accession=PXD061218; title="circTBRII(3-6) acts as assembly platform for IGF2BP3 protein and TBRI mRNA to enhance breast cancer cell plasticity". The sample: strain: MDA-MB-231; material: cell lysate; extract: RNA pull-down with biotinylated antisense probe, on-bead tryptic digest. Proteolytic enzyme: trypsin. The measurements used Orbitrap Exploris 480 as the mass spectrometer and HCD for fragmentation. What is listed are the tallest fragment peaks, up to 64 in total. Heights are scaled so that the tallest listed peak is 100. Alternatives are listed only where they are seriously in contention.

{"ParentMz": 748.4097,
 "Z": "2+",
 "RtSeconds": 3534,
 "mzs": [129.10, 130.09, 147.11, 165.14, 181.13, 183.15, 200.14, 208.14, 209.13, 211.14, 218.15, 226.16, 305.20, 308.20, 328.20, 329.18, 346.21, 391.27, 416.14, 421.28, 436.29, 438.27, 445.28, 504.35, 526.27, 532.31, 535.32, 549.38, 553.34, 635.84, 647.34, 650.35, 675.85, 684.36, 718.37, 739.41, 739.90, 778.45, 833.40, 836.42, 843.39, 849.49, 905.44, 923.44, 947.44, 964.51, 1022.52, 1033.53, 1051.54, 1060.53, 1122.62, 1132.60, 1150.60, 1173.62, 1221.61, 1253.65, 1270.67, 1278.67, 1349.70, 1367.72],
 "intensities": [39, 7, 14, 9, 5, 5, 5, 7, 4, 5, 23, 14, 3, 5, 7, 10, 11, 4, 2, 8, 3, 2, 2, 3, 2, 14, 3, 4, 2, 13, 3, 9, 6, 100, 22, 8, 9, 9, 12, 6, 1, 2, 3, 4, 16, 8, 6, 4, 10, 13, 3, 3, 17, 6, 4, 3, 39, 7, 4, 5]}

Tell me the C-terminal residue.
K, that is, lysine.

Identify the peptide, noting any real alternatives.
KPPLLNN[+0.9840]ADSVQAK
Conf.: confident, 99%

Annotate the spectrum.
y13^2+ 684.36; y12 1270.67; y1-H2O 129.10; y2 218.15; y7 718.37; b11 1150.60; y9 947.44; y5 532.31; b2 226.16; y1 147.11; y10 1060.53; y12^2+ 635.84; y8 833.40; y3 346.21; y3-NH3 329.18; b10 1051.54; internal PPLLNN[+0.9840] 650.35; p-NH3^2+ 739.90; b7 778.45; internal PPLL 421.28; p-H2O^2+ 739.41; b9 964.51; b12 1278.67; y1-NH3 130.09; b2-H2O 208.14; y3-H2O 328.20; y13-NH3^2+ 675.85; y11 1173.62; internal PPL 308.20; internal PL 211.14; y13 1367.72; y2-H2O 200.14; internal PL-CO 183.15; b5 549.38; b2-NH3 209.13; b10-H2O 1033.53; b13 1349.70; b11-H2O 1132.60; y6 647.34; b3-H2O 305.20; a11 1122.62; internal PPLLN 535.32; y12-NH3 1253.65; b4 436.29; y4 445.28; b8 849.49; b10^2+ 526.27; internal NN[+0.9840]AD 416.14; internal PLLN 438.27

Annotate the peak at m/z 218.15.
m/z 218.15 is assigned as y2, that is, the last 2 residues (AK), charge 1+.